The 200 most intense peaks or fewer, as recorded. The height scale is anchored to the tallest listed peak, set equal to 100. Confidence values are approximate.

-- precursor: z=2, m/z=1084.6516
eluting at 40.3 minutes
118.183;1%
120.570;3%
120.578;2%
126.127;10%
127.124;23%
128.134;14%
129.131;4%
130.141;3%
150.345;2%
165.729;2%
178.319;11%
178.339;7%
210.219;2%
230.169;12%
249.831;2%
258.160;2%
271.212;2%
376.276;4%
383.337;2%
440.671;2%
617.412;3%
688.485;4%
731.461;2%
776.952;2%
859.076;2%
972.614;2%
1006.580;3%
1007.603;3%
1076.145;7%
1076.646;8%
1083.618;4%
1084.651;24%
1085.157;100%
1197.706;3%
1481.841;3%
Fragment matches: 376.276 = y1 +K[TMT6plex] | 617.412 = y3 +LQ | 731.461 = y4 +N | 972.614 = y6 +LQ | 688.485 = b2 +[TMT6plex]-TK[TMT6plex] | 1197.706 = y8-NH3 | 1076.145 = p-NH3++ | 1084.651 = p++ | 230.169 = cleaved tag | 126.127 = reporter ion | 127.124 = reporter ion | 128.134 = reporter ion | 129.131 = reporter ion | 130.141 = reporter ion | 1076.646 = p-NH3++ isotope
Proposed peptide: [TMT6plex]-TK[TMT6plex]HEEILQNLQK[TMT6plex], fairly high
Theoretical neutral mass: 2167.2933 Da; Mass error: -2.2 ppm; Share of listed intensity explained: 44%; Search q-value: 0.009; From protein: CAP-Gly domain-containing linker protein 1 (CLIP1, P30622); Precursor neutral mass: 2167.289 Da; Order not shown by the fragments: T1-K2, H3-I6, L7-Q8, L10-Q11

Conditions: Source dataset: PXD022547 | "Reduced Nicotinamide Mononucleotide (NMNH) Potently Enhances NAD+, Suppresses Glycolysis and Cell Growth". Species of origin: Homo sapiens. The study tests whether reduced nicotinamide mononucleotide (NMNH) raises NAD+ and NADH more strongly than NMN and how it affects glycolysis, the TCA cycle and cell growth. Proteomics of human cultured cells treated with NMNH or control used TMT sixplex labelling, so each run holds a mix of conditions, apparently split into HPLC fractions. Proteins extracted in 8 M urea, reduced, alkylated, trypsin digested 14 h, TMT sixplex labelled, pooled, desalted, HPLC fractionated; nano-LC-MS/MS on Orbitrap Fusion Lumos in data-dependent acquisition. Conditions of this sample: material: cultured cells. Digestion protease: trypsin. Which instrument and fragmentation? Orbitrap Fusion Lumos and HCD.